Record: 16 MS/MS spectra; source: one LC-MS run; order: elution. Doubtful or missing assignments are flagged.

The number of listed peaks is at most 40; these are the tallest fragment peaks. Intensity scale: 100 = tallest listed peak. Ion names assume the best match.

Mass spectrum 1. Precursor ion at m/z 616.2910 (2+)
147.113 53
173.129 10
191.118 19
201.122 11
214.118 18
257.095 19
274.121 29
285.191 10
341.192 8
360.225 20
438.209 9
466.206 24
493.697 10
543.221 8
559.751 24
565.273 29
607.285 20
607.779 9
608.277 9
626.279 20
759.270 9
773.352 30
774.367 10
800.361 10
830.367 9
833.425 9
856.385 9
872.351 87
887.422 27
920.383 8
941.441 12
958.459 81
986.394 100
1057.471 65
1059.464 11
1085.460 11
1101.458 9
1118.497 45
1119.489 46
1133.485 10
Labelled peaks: y1 +K (147.113), y3 +NV (360.225), y7 (887.422), y8 +A (958.459), y9 +C(cam) (1118.497), y9^2 (559.751), b2 +LC(cam) (274.121), b7 (872.351), b8 +N (986.394), b9 +V (1085.460), y8-NH3 (941.441), y9-NH3 (1101.458), a9 (1057.471), precursor-H2O^2 (607.285), precursor-NH3^2 (607.779), internal NV (214.118), precursor-NH3^2 iso1 (608.277)
Possible peptides:
- LC(cam)ANYIDNVK with a sodium ion in place of a proton (+21.982 Da) (unlocalised)	90%

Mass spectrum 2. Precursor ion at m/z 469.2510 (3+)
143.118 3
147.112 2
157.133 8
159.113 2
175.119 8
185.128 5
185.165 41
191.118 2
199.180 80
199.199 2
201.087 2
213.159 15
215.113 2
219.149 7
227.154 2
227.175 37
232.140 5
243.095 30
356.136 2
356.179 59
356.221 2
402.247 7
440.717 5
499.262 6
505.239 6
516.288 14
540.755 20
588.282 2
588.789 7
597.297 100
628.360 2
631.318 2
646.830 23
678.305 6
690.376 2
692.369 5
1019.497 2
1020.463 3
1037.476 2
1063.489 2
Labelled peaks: y1 +R (175.119), y2 +G (232.140), y4 +GI (402.247), y5 +N (516.288), y8^2 +VQD(na) (440.717), y9^2 +E (505.239), y10^2 +A (540.755), y11^2 +L (597.297), y12^2 +V (646.830), b2 +IV (213.159), y2-NH3 (215.113), y5-NH3 (499.262), y11-NH3^2 (588.789), a2 (185.165), internal LA-CO (157.133), internal LA (185.128), internal AE (201.087)
Possible peptides:
- IVLAEVQDNGIGR plus a sodium ion in place of a proton (+21.982 Da), site not determined	90%

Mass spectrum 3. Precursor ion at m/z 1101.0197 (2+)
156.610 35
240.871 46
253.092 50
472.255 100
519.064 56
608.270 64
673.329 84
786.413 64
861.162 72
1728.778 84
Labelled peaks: y4 (472.255), y6 +SN (673.329), y7 +I (786.413), b2 +HD (253.092), b6 (608.270), b17 (1728.778)
Possible peptides:
- HDGQAVTTEDFAAAISNPNNK at M+1	90%
Matched intensity: 68%; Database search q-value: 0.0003

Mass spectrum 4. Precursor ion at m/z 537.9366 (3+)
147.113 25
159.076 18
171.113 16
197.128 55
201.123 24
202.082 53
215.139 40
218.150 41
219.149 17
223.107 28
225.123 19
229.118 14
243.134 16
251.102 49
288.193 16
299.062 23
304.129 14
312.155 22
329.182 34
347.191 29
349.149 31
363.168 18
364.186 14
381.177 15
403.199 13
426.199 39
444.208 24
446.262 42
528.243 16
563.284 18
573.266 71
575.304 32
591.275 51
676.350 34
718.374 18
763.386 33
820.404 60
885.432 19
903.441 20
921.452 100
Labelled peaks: y1 +K (147.113), y2 +A (218.150), y3 +E (347.191), y4 +V (446.262), y5 +E (575.304), y6 +T (676.350), y7 +S (763.386), y8 +G (820.404), y9 +T (921.452), b2 +EL (243.134), b4 +SN (444.208), b5 +F (591.275), y2-NH3 (201.123), y3-H2O (329.182), y9-H2O (903.441), b2-H2O (225.123), b3-H2O (312.155), b4-H2O (426.199), b5-H2O (573.266), a2 (215.139), a5 (563.284), internal TG (159.076), internal SN (202.082), internal EV (229.118), internal SNF (349.149)
Possible peptides:
- ELSNFVTGSTEVEAK at M+1	99%
Matched intensity: 73%; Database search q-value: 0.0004

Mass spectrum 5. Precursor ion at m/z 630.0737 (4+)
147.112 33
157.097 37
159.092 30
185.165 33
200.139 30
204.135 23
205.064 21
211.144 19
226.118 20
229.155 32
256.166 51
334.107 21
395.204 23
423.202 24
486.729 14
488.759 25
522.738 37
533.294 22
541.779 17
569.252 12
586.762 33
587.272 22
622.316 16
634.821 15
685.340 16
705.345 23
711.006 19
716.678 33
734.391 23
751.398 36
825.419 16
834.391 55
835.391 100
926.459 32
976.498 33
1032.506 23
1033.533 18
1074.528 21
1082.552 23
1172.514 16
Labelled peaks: y1 +K (147.112), y5 (533.294), y7 +AF (751.398), y9 +PQ (976.498), y9^2 (488.759), y20^2 (1074.528), y20^3 (716.678), b2 +GV (157.097), b3 +V (256.166), y2-NH3 (229.155), internal PGA (226.118), imm(W) (159.092)
Possible peptides:
- GVVIPGAGHWVHSDQPQAFSEAVK at M+1	90%
Matched intensity: 34%; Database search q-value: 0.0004

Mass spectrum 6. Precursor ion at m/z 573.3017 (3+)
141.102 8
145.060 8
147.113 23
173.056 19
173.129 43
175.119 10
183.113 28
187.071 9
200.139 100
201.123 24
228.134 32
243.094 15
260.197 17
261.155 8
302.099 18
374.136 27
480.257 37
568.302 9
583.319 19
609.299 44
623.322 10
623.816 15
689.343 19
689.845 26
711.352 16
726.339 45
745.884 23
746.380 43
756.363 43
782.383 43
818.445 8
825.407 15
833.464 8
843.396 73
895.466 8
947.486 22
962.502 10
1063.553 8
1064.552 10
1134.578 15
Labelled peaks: y1 +K (147.113), y2 +L (260.197), y4 +H(cam)E (583.319), y6 +HL (833.464), y7 +E (962.502), y8 +T (1063.553), y11^2 +DQA (689.343), y12^2 +L (745.884), b2 +NL (228.134), a2 (200.139), y11^2 iso1 (689.845), y8 iso1 (1064.552)
Possible peptides:
- NLLDQATEHLH(cam)ELK	60%
- NLLDQATEHLHE(cam)LK	10%
Same sequence; the site is what is uncertain.

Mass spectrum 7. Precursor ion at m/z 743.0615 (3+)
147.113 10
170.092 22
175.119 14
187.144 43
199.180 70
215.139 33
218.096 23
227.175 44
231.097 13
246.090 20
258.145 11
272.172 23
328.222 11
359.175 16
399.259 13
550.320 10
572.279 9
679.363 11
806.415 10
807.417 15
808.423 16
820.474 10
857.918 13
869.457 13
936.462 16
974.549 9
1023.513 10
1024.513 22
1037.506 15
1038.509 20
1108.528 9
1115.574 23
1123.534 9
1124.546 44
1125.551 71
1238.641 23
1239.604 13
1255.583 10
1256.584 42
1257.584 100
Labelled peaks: y1 +K (147.113), y9 (1115.574), y15^2 (857.918), b2 +TI (215.139), b3 +I (328.222), b4 +A (399.259), b8 (820.474), b10 +PG (974.549), y2-NH3 (258.145), a2 (187.144)
Possible peptides:
- TIIALHGNPGHPEDWSLLQK at M+1	90%
Matched intensity: 19%; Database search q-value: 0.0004

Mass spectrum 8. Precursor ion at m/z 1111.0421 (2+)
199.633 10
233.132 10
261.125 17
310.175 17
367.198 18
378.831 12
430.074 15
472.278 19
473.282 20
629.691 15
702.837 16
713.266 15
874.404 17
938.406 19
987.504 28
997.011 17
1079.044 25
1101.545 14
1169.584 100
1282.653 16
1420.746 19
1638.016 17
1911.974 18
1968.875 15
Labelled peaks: y2 +YK (310.175), y3 +G (367.198), y10 (1169.584), y11 +L (1282.653), b2 +M(ox)L (261.125), b7 (938.406), b7-CH4SO (874.404), a2 (233.132), precursor-H2O^2 (1101.545)
Possible peptides:
- M(ox)LTEFYHLPEYQTLAGYK at M+1	90%
Matched intensity: 47%; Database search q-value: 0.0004

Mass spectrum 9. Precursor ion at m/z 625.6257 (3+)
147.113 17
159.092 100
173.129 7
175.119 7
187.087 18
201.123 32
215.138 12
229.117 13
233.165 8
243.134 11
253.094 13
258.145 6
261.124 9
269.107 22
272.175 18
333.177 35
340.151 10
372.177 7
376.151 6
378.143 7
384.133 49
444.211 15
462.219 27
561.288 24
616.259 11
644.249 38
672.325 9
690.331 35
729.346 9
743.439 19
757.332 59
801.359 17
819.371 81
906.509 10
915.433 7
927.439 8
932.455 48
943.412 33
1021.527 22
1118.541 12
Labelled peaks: y1 +K (147.113), y3 +GE (333.177), y4 +E (462.219), y5 +V (561.288), y6 +E (690.331), y7 +E (819.371), y8 +L (932.455), y9 +W (1118.541), b2 +MH (269.107), b3 +D (384.133), b5 +PY (644.249), b6 +L (757.332), b7 +W (943.412), y2-H2O (258.145), y4-H2O (444.211), y6-H2O (672.325), y7-H2O (801.359), y8-NH3 (915.433), a5 (616.259), internal EV-CO (201.123), internal LE-CO (215.138), internal EV (229.117), internal LE (243.134), internal HD (253.094), internal PY (261.124), internal LEE (372.177), internal DPY (376.151), imm(W) (159.092)
Possible peptides:
- MHDPYLWLEEVEGEK	99%
Matched intensity: 84%; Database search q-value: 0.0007

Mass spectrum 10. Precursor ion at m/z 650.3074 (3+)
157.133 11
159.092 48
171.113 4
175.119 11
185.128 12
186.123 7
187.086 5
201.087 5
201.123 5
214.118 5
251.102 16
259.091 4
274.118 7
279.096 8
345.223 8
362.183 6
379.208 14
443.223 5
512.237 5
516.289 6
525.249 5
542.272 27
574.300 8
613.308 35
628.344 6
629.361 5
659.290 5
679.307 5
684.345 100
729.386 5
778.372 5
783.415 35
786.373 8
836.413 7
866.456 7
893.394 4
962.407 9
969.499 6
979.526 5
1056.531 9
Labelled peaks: y1 +R (175.119), y3 +GF (379.208), y4 +Y (542.272), y5 +A (613.308), y6 +A (684.345), y7 +V (783.415), y8 +W (969.499), y9 +S (1056.531), b2 +LA (185.128), b6 (659.290), b8 +YA (893.394), y3-NH3 (362.183), y4-NH3 (525.249), b5-H2O (512.237), b9-H2O (962.407), a2 (157.133), internal VA (171.113), internal AE (201.087), internal EE (259.091), internal SW (274.118), imm(W) (159.092)
Possible peptides:
- LAEESEYASWVAAYGFR	99%
Matched intensity: 74%; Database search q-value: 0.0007

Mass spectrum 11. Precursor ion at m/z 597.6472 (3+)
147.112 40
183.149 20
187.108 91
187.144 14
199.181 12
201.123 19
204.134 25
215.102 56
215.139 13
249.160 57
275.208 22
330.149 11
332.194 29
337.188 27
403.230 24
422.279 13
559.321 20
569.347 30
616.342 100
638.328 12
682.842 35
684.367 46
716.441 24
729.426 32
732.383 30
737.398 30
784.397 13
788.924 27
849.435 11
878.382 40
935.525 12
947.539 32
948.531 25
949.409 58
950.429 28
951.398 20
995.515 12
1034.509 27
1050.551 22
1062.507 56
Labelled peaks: y1 +K (147.112), y2 +G (204.134), y4 +GA (332.194), y5 +A (403.230), y7 +GV (559.321), y8 +G (616.342), y9 +I (729.426), y12 +D(na)AI (1050.551), y15^2 +NAE (682.842), y16^2 +V (732.383), y17^2 +I (788.924), b2 +DV (215.102), b8 (878.382), b10 +AI (1062.507), a2 (187.108), a10 (1034.509)
Possible peptides:
- DVIVNAEDAIIGGVAGAGK with a sodium ion in place of a proton (+21.982 Da); the site is not settled	90%

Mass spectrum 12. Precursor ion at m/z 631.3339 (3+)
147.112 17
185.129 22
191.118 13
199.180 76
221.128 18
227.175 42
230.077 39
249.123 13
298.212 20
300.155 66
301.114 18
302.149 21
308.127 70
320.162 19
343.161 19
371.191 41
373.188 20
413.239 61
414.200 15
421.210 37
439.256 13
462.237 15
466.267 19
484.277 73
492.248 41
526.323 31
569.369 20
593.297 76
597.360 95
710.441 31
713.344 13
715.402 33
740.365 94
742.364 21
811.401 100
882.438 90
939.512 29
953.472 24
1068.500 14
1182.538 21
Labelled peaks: none
Possible peptides: unknown

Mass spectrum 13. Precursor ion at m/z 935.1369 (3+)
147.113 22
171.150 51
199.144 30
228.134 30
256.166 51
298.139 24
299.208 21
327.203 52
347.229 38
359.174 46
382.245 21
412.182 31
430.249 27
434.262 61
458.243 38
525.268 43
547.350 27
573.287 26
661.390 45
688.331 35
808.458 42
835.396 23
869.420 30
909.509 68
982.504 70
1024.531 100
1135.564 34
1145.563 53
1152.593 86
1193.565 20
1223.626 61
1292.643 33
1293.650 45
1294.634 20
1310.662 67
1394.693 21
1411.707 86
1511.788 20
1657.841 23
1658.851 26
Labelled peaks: y1 +K (147.113), y3 +SL (347.229), y4 +S (434.262), y5 +L (547.350), y6 +N (661.390), y7 +F (808.458), y8 +T (909.509), y9 +D (1024.531), y10 +Q (1152.593), y11 +A (1223.626), y12 +S (1310.662), y13 +T (1411.707), y15 +FV (1657.841), b2 +VV (199.144), b3 +G (256.166), b4 +A (327.203), b5 +M (458.243), b9 (869.420), b10 +L (982.504), b11 +Y (1145.563), b12 +F (1292.643), y10-NH3 (1135.564), y13-NH3 (1394.693), a2 (171.150), a4 (299.208), a5 (430.249), internal NL (228.134), internal PEA (298.139), internal VGAM (359.174), internal PEAN (412.182), internal PEANL (525.268), internal PEANLY (688.331), b12 iso1 (1293.650), y15 iso1 (1658.851)
Possible peptides:
- VVGAMPEANLYFVTSAQDTFNLSSLK at M+1	99%
Matched intensity: 92%; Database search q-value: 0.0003

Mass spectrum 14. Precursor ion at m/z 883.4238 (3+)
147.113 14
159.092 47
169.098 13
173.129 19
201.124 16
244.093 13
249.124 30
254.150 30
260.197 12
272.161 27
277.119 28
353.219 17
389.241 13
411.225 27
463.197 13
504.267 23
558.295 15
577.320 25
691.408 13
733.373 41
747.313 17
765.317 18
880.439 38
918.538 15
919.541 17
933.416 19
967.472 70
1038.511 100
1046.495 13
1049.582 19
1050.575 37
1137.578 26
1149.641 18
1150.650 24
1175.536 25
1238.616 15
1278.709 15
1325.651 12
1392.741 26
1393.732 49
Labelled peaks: y1 +K (147.113), y3 +LE (389.241), y4 +D (504.267), y6 +TQ (733.373), y7 +F (880.439), y8 +S (967.472), y9 +A (1038.511), y10 +V (1137.578), y11 +T (1238.616), y12 +S (1325.651), b2 +FE (277.119), b3 +W (463.197), b7 (765.317), b9 +PA (933.416), b10 +L (1046.495), b11 +E (1175.536), b7-H2O (747.313), a2 (249.124), internal AP (169.098), internal TV-CO (173.129), internal TV (201.124), internal QD (244.093), internal TVA-H2O (254.150), internal TVA (272.161), internal APAL (353.219), internal PALE (411.225), internal PALEF (558.295), imm(W) (159.092)
Possible peptides:
- FEWSGSAPALEFSTVASFTQDLEK at M+1	99%
Matched intensity: 73%; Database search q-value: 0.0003

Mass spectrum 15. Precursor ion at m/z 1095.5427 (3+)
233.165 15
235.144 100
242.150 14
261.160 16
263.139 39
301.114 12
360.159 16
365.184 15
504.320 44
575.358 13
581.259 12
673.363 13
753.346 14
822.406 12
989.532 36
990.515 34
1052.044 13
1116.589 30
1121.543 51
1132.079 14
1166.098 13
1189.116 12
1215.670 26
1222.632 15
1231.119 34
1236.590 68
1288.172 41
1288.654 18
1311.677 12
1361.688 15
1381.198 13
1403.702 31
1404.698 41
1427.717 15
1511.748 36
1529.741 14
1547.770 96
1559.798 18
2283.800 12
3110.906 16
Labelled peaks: y3 +SMK (365.184), y5 +TD (581.259), y7 +QL (822.406), y10 +GEI (1121.543), y11 +N(deam) (1236.590), y14 +PTL (1547.770), y22^2 (1231.119), b2 +YV (263.139), y14-H2O (1529.741), b22-H2O^2 (1222.632), a2 (235.144), internal LQ (242.150), internal DNA (301.114), internal IMD (360.159)
Possible peptides:
- YVFDNAIMDILQNAKPTLN(deam)GEIQLTDSMK at M+1	85%
Matched intensity: 47%

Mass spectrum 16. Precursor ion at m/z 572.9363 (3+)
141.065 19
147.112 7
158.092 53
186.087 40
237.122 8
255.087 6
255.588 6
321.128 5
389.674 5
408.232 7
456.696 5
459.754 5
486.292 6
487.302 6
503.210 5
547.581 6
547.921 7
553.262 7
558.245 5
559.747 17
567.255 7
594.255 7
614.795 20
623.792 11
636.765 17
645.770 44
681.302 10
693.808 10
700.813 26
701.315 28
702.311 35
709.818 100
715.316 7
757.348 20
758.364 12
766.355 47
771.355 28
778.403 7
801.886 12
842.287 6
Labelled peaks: none
Possible peptides: none found

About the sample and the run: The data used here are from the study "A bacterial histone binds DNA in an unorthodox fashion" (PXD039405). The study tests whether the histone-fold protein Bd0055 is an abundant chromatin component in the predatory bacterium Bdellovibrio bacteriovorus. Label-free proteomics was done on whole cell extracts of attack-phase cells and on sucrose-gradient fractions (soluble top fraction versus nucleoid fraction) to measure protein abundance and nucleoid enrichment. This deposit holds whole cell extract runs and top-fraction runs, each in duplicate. Sample details: organism: Bdellovibrio bacteriovorus; material: cells; extract: whole cell extract; method: Q Exactive, HCD, 120 min gradient. The sample was digested using trypsin. Tandem mass spectra were obtained by HCD.